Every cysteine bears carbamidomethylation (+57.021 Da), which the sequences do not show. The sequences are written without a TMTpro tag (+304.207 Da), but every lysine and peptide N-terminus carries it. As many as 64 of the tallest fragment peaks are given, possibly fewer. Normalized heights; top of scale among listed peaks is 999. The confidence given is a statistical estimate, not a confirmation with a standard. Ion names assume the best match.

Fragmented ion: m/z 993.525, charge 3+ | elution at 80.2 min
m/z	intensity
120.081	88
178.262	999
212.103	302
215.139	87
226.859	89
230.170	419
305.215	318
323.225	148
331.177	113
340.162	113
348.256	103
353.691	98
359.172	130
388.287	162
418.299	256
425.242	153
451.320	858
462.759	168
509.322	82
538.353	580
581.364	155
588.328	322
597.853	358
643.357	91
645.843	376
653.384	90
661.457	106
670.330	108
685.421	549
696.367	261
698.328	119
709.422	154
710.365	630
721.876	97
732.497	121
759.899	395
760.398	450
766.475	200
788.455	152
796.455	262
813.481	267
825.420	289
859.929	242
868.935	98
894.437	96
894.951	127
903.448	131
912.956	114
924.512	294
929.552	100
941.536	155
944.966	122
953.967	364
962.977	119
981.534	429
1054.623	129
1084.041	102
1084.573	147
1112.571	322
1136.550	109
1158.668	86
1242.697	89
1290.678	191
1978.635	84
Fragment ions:
* 451.320 = y1
* 710.365 = b10(2+)
* 538.353 = y2
* 685.421 = y3
* 760.398 = b11(2+) M+1
* 759.899 = b11(2+)
* 645.843 = b9(2+)
* 953.967 = b15-18(2+)
* 588.328 = b8(2+)
* 305.215 = cleaved tag
* 924.512 = y5-17
* 825.420 = b12(2+)
* 813.481 = y4
* 796.455 = y4-17
* 859.929 = b13-18(2+)
* 1290.678 = b9
* 462.759 = y5-17(2+)
* 941.536 = y5
* 903.448 = b14-18(2+)
* 1054.623 = y6
* 962.977 = b15(2+)
* 929.552 = b5-17
* 868.935 = b13(2+)
* 1242.697 = y8
* 120.081 = imm F
* 215.139 = int(TL)
Putative peptide: QRFPLGGDDEVMSSTLQQFSK (secure)
PTMs: only the fixed ones; Molecular formula: C118[13C]14H210N30[15N]4O41S; Calculated monoisotopic mass: 2977.5465 Da; Intensity explained: 52%; Bond coverage: 12 of 20; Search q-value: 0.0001; Observed mass: 2977.553 Da

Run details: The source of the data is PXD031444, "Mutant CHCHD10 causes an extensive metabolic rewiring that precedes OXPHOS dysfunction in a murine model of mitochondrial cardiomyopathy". The sample was obtained from Mus musculus. Sample conditions: material: heart. Enzymatic digestion was performed using trypsin. These are HCD spectra acquired on Orbitrap Fusion Lumos.